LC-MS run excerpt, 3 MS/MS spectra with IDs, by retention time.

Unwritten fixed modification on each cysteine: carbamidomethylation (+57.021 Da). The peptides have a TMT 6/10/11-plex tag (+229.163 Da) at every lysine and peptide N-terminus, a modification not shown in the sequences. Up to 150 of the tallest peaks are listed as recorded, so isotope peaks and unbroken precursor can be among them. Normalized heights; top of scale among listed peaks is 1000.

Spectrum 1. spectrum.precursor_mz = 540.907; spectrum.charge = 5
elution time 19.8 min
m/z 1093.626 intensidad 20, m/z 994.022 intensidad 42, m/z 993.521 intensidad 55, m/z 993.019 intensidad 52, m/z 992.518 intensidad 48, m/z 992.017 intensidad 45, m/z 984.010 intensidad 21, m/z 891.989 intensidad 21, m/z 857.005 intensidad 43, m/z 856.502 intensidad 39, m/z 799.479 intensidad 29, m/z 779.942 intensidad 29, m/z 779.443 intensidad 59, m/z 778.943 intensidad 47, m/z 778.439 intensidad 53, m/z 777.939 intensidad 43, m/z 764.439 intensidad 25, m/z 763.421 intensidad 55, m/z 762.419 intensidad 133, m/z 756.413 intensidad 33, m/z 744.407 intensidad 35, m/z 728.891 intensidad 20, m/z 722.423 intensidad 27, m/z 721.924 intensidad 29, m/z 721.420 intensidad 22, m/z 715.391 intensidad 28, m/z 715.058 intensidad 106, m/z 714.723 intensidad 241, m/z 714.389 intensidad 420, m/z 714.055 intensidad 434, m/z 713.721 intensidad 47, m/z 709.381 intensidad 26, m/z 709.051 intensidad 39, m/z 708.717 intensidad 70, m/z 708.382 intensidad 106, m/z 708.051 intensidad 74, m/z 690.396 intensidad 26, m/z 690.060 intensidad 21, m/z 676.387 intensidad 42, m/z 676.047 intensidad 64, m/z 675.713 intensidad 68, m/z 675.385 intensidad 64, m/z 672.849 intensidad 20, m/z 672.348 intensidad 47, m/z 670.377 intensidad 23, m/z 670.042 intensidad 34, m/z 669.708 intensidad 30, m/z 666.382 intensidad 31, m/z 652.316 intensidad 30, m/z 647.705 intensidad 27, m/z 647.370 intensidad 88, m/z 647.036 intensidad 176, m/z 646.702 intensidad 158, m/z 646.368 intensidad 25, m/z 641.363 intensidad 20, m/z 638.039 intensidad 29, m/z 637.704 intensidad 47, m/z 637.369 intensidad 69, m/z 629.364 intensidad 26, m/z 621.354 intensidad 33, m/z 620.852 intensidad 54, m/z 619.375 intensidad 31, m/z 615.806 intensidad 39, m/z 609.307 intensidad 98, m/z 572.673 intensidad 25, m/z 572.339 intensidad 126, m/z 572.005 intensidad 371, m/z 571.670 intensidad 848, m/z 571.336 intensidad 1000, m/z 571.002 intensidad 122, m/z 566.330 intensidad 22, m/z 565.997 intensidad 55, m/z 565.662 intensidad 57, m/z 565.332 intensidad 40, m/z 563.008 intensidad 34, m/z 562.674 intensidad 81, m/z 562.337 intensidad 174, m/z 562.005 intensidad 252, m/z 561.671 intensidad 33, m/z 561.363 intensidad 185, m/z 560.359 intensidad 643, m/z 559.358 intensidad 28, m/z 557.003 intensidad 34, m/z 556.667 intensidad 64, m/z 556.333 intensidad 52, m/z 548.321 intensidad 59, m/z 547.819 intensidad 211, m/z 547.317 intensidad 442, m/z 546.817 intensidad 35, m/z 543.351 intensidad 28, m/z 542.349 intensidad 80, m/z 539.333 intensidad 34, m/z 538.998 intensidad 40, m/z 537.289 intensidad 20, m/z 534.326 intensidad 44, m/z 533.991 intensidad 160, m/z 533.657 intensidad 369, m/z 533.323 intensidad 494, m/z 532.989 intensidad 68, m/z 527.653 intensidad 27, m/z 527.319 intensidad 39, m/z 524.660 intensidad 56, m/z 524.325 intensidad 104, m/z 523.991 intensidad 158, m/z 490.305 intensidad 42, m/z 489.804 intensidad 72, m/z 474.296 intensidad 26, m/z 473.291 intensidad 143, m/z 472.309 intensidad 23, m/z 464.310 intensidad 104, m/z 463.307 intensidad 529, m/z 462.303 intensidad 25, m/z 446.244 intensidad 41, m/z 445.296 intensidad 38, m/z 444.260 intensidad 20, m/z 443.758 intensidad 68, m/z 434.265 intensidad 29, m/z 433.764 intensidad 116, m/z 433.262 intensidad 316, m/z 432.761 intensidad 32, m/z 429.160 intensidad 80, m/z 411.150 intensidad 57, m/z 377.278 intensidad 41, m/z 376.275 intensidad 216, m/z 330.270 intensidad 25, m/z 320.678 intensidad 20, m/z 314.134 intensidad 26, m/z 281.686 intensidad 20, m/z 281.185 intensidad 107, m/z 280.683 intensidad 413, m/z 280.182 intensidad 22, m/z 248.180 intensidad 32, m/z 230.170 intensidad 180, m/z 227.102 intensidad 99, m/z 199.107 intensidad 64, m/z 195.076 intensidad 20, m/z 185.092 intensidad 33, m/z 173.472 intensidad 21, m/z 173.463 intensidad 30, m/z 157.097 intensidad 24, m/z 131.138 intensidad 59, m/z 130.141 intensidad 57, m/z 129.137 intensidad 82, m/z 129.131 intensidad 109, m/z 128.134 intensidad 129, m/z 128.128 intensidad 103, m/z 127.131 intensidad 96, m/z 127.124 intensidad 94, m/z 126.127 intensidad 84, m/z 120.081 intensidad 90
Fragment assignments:
120.081  F immonium
126.127  reporter
127.124  reporter
127.131  reporter
128.128  reporter
128.134  reporter
129.131  reporter
129.137  reporter
130.141  reporter
131.138  reporter
157.097  internal PS-CO
185.092  internal PS
199.107  internal PE-CO
227.102  internal PE
230.170  whole tag
280.683  y3(2+)
281.185  y3(2+)+i
281.686  y3(2+)+2i
314.134  internal PES
376.275  y1
377.278  y1+i
429.160  internal PESD
433.262  b3(2+)
433.764  b3(2+)+i
434.265  b3(2+)+2i
445.296  y2-H2O
463.307  y2
464.310  y2+i
472.309  internal KN
489.804  b4(2+)
490.305  b4(2+)+i
533.323  b7(3+)
533.657  b7(3+)+i
533.991  b7(3+)+2i
534.326  b7(3+)+3i
542.349  y3-H2O
543.351  y3-H2O+i
547.317  b5(2+)
547.819  b5(2+)+i
548.321  b5(2+)+2i
560.359  y3
561.363  y3+i
571.336  b8(3+)
571.670  b8(3+)+i
572.005  b8(3+)+2i
572.339  b8(3+)+3i
619.375  internal FKN
620.852  b6(2+)
621.354  b6(2+)+i
646.702  b10(3+)
647.036  b10(3+)+i
647.370  b10(3+)+2i
647.705  b10(3+)+3i
675.385  y4
676.387  y4+i
714.055  b12(3+)
714.389  b12(3+)+i
714.723  b12(3+)+2i
715.058  b12(3+)+3i
744.407  y5-H2O
762.419  y5
763.421  y5+i
799.479  b7(2+)
856.502  b8(2+)
857.005  b8(2+)+i
1093.626  b5
Call: KYDLDFKNPESDPSK isolated at M+1
ID confidence: high
Modified residues: only the fixed ones; Elemental formula: C111[13C]16H199N23[15N]4O36; Monoisotopic mass: 2698.4989 Da; Measured neutral mass: 2699.499 Da (M+1 peak)

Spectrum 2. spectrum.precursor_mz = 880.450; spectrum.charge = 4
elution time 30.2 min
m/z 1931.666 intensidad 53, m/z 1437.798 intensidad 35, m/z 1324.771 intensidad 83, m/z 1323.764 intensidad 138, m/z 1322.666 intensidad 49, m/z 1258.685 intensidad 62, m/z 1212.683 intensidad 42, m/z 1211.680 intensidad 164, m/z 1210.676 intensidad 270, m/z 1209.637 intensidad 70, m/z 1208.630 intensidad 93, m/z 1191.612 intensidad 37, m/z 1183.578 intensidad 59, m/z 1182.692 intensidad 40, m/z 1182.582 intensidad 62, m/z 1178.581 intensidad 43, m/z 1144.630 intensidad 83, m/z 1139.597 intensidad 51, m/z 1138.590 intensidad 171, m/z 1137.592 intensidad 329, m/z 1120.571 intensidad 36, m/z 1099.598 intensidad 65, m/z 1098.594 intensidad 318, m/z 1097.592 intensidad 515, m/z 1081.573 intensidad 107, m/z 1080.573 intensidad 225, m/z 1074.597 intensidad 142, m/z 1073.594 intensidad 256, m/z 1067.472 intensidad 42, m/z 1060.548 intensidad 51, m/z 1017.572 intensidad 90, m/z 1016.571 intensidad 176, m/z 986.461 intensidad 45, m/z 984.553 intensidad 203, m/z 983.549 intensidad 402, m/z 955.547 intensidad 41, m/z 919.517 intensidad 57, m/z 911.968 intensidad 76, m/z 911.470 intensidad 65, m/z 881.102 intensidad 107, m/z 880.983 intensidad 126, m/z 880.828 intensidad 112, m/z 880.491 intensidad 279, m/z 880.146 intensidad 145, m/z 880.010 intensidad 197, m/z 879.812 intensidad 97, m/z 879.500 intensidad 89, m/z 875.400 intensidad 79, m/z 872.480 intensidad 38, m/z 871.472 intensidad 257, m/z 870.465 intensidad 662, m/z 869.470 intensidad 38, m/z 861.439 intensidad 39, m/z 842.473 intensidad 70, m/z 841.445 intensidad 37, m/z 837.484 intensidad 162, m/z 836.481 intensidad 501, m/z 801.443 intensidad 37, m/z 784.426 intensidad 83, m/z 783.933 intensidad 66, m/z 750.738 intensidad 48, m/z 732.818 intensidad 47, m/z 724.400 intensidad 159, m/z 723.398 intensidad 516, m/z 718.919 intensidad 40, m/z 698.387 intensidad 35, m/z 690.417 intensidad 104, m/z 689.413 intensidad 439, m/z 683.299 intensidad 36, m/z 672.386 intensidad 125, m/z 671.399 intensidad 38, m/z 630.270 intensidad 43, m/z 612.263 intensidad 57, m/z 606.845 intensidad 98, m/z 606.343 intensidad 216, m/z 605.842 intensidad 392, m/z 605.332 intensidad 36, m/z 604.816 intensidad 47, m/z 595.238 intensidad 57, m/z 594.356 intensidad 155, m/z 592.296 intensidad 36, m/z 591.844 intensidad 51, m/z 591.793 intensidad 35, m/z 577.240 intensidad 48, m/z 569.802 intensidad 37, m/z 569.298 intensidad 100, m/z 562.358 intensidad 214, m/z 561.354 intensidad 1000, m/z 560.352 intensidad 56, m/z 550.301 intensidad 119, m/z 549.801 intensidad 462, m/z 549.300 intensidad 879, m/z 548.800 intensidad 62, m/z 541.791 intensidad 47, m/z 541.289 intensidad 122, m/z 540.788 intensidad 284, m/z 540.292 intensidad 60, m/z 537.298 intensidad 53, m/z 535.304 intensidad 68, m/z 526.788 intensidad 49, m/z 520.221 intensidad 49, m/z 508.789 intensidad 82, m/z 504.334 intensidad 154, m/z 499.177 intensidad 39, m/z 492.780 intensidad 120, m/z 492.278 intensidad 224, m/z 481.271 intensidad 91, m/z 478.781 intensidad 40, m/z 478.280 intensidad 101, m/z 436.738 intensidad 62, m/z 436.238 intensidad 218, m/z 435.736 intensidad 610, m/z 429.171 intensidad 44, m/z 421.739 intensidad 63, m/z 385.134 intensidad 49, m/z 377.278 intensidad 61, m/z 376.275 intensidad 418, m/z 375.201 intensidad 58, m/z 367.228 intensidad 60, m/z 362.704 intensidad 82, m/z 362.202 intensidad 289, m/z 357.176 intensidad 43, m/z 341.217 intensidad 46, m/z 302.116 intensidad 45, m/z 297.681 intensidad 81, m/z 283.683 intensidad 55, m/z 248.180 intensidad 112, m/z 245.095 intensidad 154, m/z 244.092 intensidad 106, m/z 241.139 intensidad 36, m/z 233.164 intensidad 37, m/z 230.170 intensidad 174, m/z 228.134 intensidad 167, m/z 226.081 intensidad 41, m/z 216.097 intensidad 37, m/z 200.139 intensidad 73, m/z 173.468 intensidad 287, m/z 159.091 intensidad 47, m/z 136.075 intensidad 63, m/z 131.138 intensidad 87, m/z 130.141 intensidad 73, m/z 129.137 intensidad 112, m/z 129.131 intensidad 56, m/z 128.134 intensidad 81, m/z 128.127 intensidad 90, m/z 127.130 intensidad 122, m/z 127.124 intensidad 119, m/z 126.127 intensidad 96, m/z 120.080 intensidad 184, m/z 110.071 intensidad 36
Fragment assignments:
110.071  H immonium
120.080  F immonium
126.127  reporter
127.124  reporter
127.130  reporter
128.127  reporter
128.134  reporter
129.131  reporter
129.137  reporter
130.141  reporter
131.138  reporter
200.139  internal NL-CO
216.097  internal NE-CO
226.081  internal NE-H2O
228.134  internal NL
230.170  whole tag
241.139  b2(2+)
244.092  internal NE
245.095  internal PM(ox)
297.681  b3(2+)
302.116  internal GPM(ox)
341.217  internal INI
357.176  internal NLE
362.202  b4(2+)
362.704  b4(2+)+i
367.228  b1
375.201  internal FIN
376.275  y1
377.278  y1+i
429.171  internal NENA
435.736  b5(2+)
436.238  b5(2+)+i
436.738  b5(2+)+2i
481.271  b2
492.278  b6(2+)
492.780  b6(2+)+i
504.334  y2
508.789  y7-CH4SO(2+)
520.221  internal PM(ox)FQ
537.298  y8-CH4SO(2+)
540.292  b7-H2O(2+)
540.788  y7(2+)
541.289  y7(2+)+i
541.791  y7(2+)+2i
549.300  b7(2+)
549.801  b7(2+)+i
550.301  b7(2+)+2i
561.354  y3
562.358  y3+i
569.298  y8(2+)
569.802  y8(2+)+i
577.240  internal PM(ox)FQG
594.356  b3
604.816  y9(2+)
605.842  b8(2+)
606.343  b8(2+)+i
606.845  b8(2+)+2i
671.399  y4-H2O
672.386  y4-NH3
689.413  y4
690.417  y4+i
723.398  b4
724.400  b4+i
783.933  b11(2+)
836.481  y5
837.484  y5+i
841.445  b12(2+)
842.473  a5
861.439  b13-NH3(2+)
870.465  b5
871.472  b5+i
872.480  b5+2i
911.470  b14-H2O(2+)
911.968  b14-H2O(2+)+i
919.517  y6-CH4SO
983.549  b6
984.553  b6+i
1016.571  y7-CH4SO
1017.572  y7-CH4SO+i
1073.594  y8-CH4SO
1074.597  y8-CH4SO+i
1080.573  y7
1081.573  y7+i
1097.592  b7
1098.594  b7+i
1099.598  b7+2i
1120.571  y8-NH3
1137.592  y8
1138.590  y8+i
1139.597  y8+2i
1144.630  y9-CH4SO
1182.582  b19-NH3(2+)
1208.630  y9
1209.637  y9+i
1210.676  b8
1211.680  b8+i
1212.683  b8+2i
1322.666  y10
1323.764  b9
1324.771  b9+i
1437.798  b10
Call: HNLEFINILNEDGTLNENAGPM(ox)FQGQK isolated at M+1
ID confidence: fairly high
Modified residues: oxidation on M22; Elemental formula: C148[13C]8H243N39[15N]2O49S; Monoisotopic mass: 3516.7713 Da; Measured neutral mass: 3517.771 Da (M+1 peak)

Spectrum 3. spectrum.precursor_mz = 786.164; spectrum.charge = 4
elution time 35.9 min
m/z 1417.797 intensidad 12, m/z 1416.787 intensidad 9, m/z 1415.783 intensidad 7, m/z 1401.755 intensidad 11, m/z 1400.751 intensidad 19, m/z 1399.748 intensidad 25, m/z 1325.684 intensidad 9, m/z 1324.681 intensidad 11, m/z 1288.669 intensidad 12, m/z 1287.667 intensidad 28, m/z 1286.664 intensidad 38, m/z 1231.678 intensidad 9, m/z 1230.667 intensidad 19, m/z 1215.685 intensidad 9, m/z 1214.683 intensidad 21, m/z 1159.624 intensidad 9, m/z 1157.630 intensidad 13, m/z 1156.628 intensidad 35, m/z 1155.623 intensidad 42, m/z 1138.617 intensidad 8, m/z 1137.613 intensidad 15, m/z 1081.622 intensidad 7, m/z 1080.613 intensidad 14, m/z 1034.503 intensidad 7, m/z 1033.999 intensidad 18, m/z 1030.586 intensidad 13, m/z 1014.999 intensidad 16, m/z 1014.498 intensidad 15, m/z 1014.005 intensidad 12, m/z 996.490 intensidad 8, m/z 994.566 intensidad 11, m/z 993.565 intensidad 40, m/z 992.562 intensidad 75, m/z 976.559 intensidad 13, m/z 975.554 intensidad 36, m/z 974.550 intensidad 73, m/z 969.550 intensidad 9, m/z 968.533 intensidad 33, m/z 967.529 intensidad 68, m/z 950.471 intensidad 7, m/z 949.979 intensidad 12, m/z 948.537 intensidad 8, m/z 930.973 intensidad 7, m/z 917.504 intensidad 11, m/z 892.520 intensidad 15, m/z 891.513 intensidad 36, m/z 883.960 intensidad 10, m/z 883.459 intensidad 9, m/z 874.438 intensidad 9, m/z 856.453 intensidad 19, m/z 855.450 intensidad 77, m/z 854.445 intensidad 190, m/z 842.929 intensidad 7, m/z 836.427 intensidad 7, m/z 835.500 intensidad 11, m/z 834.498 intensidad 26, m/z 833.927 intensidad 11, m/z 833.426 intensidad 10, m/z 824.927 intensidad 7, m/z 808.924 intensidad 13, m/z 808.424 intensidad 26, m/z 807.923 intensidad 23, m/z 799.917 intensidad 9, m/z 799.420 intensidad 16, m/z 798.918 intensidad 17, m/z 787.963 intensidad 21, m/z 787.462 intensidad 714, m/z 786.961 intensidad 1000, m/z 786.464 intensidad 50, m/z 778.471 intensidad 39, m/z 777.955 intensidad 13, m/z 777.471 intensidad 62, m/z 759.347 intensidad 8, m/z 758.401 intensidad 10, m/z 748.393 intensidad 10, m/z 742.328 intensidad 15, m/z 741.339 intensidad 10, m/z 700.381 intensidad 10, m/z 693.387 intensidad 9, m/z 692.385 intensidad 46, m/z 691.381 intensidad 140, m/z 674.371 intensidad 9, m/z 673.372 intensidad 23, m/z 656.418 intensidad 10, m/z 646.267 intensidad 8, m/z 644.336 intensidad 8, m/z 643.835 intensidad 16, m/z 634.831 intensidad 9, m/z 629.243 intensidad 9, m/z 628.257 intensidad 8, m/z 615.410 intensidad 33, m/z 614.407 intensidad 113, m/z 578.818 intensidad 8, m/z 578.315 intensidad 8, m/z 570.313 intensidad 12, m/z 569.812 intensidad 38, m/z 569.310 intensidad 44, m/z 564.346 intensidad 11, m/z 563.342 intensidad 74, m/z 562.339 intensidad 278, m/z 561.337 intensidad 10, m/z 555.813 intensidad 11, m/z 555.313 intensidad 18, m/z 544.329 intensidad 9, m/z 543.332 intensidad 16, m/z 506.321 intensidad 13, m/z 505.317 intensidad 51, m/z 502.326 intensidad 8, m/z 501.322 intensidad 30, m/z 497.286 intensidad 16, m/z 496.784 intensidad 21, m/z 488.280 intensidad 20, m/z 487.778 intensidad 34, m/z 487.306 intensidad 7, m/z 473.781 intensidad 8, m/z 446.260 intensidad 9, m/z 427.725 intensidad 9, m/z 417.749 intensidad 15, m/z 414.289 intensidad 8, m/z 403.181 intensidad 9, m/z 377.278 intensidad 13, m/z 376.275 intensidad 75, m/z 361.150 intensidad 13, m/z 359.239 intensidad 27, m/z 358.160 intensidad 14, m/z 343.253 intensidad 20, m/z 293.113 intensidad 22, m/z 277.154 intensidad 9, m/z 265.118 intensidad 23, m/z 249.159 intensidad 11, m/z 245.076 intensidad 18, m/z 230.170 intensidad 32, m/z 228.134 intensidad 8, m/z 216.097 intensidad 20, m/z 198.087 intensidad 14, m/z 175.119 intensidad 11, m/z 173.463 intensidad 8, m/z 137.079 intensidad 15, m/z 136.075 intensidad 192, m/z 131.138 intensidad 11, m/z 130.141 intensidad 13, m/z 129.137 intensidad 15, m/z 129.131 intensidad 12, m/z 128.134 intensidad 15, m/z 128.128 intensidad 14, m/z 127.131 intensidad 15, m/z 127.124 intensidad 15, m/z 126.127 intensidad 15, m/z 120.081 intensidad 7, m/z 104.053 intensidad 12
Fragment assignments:
104.053  M immonium
126.127  reporter
127.124  reporter
127.131  reporter
128.128  reporter
128.134  reporter
129.131  reporter
129.137  reporter
130.141  reporter
131.138  reporter
136.075  Y immonium
137.079  Y immonium+i
198.087  internal NT-H2O
216.097  internal NT
228.134  internal LN
230.170  whole tag
245.076  internal DE
249.159  internal IY-CO
265.118  internal TY
277.154  internal IY
293.113  internal YE
343.253  b1
358.160  internal DEI
376.275  y1
377.278  y1+i
403.181  internal TSVD
427.725  y5(2+)
487.306  y2-H2O
501.322  b3
502.326  b3+i
505.317  y2
506.321  y2+i
544.329  y3-H2O
562.339  y3
563.342  y3+i
564.346  y3+2i
614.407  b4
615.410  b4+i
673.372  y4-H2O
674.371  y4-H2O+i
691.381  y4
692.385  y4+i
693.387  y4+2i
777.471  b5
778.471  b5+i
834.498  b6
835.500  b6+i
836.427  y5-H2O
854.445  y5
855.450  y5+i
856.453  y5+2i
891.513  b7
892.520  b7+i
967.529  y6
968.533  y6+i
974.550  b8-H2O
975.554  b8-H2O+i
976.559  b8-H2O+2i
992.562  b8
993.565  b8+i
994.566  b8+2i
1080.613  y7
1081.622  y7+i
1137.613  b9-H2O
1138.617  b9-H2O+i
1155.623  b9
1156.628  b9+i
1157.630  b9+2i
1324.681  y9
1325.684  y9+i
Call: LSAIYGGTYM(ox)LNTSVDEIIYEGEK isolated at M+1
ID confidence: fairly high
Competing matches: LSAIYGGTYM(ox)LN(deam)TSVDEIIYEGEK - very low
Deamidation and a 13C precursor both add about 1 Da.
Modified residues: oxidation on M10; Elemental formula: C135[13C]8H224N28[15N]2O46S; Monoisotopic mass: 3139.6041 Da; Measured neutral mass: 3140.627 Da (M+1 peak)

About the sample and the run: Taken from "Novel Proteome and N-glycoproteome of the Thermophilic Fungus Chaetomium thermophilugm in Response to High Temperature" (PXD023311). The biological source of the sample is Thermochaetoides thermophila. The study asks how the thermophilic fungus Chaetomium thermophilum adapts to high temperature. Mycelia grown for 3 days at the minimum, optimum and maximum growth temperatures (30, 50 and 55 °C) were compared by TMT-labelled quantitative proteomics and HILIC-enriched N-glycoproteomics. Sample conditions: strain: CGMCC 3.17990; material: mycelium; medium: CCM medium; time: 3 days growth; temperature: 30, 50 and 55 °C mixed in one TMT set; fraction: 2. The enzyme used for digestion was trypsin. MS2 spectra: HCD, acquired on Q Exactive Plus.